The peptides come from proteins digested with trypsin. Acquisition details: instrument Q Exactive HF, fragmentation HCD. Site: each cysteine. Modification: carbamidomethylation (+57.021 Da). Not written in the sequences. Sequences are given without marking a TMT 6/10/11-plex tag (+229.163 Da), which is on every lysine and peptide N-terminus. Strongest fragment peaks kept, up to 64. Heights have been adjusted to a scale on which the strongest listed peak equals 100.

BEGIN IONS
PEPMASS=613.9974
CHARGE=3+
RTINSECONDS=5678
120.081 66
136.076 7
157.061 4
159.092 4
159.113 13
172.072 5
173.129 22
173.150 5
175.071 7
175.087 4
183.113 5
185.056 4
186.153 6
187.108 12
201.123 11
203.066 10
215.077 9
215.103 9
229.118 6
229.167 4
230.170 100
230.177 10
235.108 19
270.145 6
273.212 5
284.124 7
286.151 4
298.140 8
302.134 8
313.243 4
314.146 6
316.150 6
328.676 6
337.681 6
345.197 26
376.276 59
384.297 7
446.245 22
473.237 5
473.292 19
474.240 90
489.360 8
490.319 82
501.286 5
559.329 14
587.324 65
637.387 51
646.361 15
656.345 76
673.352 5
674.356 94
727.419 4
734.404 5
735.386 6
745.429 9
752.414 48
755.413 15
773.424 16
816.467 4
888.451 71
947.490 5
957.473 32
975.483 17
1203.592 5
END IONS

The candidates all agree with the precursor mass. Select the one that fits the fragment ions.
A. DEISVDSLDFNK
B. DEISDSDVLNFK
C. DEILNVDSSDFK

Candidate A, DEISVDSLDFNK. The counts of b and y ions that match are 12 for A, 7 for B and 4 for C.

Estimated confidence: 99%
Peak identities: 230.17 is intact tag; 674.36 is b4; 474.24 is b2; 490.32 is y2; 656.35 is b4-H2O; 888.45 is b6; 120.08 is imm F; 587.32 is b3; 376.28 is y1; 637.39 is y3; 752.41 is y4; 957.47 is b7-H2O; 345.20 is b1; 173.13 is internal-IS-CO; 446.25 is a2; 473.29 is y2-NH3; 975.48 is b7; 773.42 is b5; 646.36 is a4; 755.41 is b5-H2O; 559.33 is a3; 159.11 is internal-SV-CO; 187.11 is internal-SV; 201.12 is internal-IS; 203.07 is internal-DS; 745.43 is a5; 215.10 is internal-VD; 302.13 is internal-SVD; 298.14 is internal-DSL-H2O; 175.07 is internal-DS-CO; 284.12 is internal-SVD-H2O; 735.39 is y4-NH3; 316.15 is internal-DSL; 229.12 is internal-LD; 947.49 is a7; 734.40 is y4-H2O; 1203.59 is b9; 183.11 is internal-IS-H2O; 185.06 is internal-DS-H2O